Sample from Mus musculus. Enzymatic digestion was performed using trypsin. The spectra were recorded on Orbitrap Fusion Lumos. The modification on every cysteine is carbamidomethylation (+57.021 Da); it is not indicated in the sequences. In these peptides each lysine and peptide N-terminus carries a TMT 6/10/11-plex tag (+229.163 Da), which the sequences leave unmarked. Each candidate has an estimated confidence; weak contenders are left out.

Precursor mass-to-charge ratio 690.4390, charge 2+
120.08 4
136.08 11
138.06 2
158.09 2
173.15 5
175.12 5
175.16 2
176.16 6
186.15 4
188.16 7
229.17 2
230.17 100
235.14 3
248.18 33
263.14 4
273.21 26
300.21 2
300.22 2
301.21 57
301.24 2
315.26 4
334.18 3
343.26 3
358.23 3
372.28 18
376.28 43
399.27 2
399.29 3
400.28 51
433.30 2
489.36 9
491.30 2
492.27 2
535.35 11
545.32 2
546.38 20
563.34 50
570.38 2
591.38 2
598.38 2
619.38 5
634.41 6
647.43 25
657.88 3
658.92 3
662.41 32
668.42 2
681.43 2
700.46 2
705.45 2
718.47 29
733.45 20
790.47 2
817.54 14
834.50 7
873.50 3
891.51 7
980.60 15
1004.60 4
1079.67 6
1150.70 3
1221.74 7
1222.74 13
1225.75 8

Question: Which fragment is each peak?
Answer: {"imm. Y": 136.08, "cleaved tag": 230.17, "int VY-CO": 235.14, "int VY": 263.14, "a1+": 273.21, "b1+": 301.21, "int YVA": 334.18, "a2+": 372.28, "y1+": 376.28, "b2+": 400.28, "y2+": 489.36, "a3+": 535.35, "y3+": 546.38, "b3+": 563.34, "a4+": 634.41, "y4+": 647.43, "b4+": 662.41, "precursor-H2O++": 681.43, "y5-H2O+": 700.46, "a5+": 705.45, "y5+": 718.47, "b5+": 733.45, "y6+": 817.54, "b6+": 834.50, "b7-H2O+": 873.50, "b7+": 891.51, "y7+": 980.60, "b8+": 1004.60, "y8+": 1079.67}

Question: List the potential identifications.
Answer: AVYVATGLK, probability 0.99